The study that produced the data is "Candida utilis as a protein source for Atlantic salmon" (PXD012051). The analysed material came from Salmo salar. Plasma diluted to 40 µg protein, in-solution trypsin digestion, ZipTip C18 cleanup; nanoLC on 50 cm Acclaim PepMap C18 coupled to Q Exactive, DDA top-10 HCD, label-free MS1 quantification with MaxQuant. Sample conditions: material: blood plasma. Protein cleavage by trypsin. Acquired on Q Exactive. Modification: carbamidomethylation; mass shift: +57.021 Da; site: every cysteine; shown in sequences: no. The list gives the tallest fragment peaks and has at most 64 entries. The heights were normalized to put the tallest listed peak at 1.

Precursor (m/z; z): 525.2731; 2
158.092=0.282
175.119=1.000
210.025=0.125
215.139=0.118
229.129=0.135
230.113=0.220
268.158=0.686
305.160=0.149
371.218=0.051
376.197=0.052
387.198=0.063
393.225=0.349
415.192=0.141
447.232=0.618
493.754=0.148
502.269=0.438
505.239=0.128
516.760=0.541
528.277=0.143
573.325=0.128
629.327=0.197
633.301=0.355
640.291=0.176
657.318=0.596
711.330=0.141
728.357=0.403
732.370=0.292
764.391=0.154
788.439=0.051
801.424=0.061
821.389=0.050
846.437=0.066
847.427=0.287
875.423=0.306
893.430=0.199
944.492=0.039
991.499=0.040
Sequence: RT(fo)ELEAFR (prob. 60%) or (fo)-RTELEAFR (prob. 30%)
Source protein: Apolipoprotein A-I (APOA1, B5XBH3); Position in protein: 151-158; Organism: Salmo salar; Neutral mass: 1048.532 Da
Fragment matches (top candidate): 175.119 y_1; 657.318 b_5; 516.760 precursor-NH3(2+); 728.357 b_6; 393.225 y_3; 875.423 b_7; 847.427 a_7; 158.092 y_1-NH3; 893.430 y_7; 629.327 a_5; 640.291 b_5-NH3; 764.391 y_6; 305.160 y_2-NH3; 528.277 b_4; 415.192 b_3; 711.330 b_6-NH3; 505.239 y_4-NH3; 387.198 a_3; 376.197 y_3-NH3